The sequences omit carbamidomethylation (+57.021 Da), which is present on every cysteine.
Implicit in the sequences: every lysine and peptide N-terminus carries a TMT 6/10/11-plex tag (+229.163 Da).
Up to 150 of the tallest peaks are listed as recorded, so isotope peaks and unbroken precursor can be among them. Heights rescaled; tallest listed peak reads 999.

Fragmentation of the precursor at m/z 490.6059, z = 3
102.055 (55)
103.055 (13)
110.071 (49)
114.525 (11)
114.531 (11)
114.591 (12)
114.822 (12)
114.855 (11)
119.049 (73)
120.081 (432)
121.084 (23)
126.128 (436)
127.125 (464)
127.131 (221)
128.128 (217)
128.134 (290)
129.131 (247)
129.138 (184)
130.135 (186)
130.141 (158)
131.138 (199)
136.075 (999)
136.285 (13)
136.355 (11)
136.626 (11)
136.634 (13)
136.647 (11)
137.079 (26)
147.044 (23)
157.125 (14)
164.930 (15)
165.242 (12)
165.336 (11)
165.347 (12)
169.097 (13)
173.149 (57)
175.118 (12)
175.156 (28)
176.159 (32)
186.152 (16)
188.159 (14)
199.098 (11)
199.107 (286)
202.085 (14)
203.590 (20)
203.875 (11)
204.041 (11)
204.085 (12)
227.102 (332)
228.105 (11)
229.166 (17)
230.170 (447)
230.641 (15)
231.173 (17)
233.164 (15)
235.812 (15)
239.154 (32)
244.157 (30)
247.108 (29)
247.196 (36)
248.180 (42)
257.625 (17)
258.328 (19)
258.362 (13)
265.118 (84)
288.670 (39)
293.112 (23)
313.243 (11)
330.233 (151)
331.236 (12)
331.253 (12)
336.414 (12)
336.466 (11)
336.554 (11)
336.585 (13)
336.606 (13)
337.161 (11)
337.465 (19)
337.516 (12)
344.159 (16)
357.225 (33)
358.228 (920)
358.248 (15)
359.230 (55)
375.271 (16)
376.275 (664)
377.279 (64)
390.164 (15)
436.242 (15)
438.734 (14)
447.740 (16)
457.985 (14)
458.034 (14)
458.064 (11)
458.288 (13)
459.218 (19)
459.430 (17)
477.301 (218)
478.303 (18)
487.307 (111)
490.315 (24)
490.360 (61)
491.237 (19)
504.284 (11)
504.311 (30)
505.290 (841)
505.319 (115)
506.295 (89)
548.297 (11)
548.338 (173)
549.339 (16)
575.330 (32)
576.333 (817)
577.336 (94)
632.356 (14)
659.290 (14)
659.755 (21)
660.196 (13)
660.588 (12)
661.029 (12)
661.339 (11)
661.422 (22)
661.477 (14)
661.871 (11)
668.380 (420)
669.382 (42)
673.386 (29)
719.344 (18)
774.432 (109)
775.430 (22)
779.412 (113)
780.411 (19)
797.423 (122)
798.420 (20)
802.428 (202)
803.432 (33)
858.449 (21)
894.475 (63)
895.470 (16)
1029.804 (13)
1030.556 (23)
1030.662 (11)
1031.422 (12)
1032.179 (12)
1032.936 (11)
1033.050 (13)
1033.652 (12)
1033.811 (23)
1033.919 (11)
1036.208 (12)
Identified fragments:
376.275,y1 +K
505.319,y2 +E
668.380,y3 +Y
797.423,y4 +E
894.475,y5 +P
447.740,y5^2+
358.228,b1 +Q
576.333,b3 +FA
673.386,b4 +P
802.428,b5 +E
487.307,y2-H2O
244.157,y2-H2O^2+
779.412,y4-H2O
438.734,y5-H2O^2+
330.233,a1
477.301,a2
548.338,a3
774.432,a5
169.097,AP internal
199.107,PE-CO internal
227.102,PE internal
265.118,EY-CO internal
293.112,EY internal
390.164,PEY internal
102.055,Imm-E
120.081,Imm-F
136.075,Imm-Y
230.170,tag ion
126.128,reporter
127.125,reporter
127.131,reporter
128.128,reporter
128.134,reporter
129.131,reporter
129.138,reporter
130.135,reporter
130.141,reporter
131.138,reporter
121.084,Imm-F isotope
228.105,PE internal isotope
231.173,tag ion isotope
331.236,a1 isotope
359.230,b1 isotope
377.279,y1 isotope
478.303,a2 isotope
549.339,a3 isotope
577.336,b3 isotope
669.382,y3 isotope
775.430,a5 isotope
780.411,y4-H2O isotope
798.420,y4 isotope
803.432,b5 isotope
895.470,y5 isotope
What it could be:
#1 QFAPEYEK (prob. 99%)
PTMs: only the fixed ones
Chemical formula: C63[13C]8H106N12[15N]2O19
Neutral mass: 1468.796 Da
Order not shown by the fragments: F2-A3

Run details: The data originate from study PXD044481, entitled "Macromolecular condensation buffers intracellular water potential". The sample was taken from Mus musculus. Conditions of this sample: material: primary lung fibroblasts; tmt channels: control, hypoosmotic, hyperosmotic, low temperature, high temperature (duplicates) mixed in one run. Enzymatic digestion was performed using trypsin. Fragmentation was carried out by HCD, with Q Exactive as the instrument.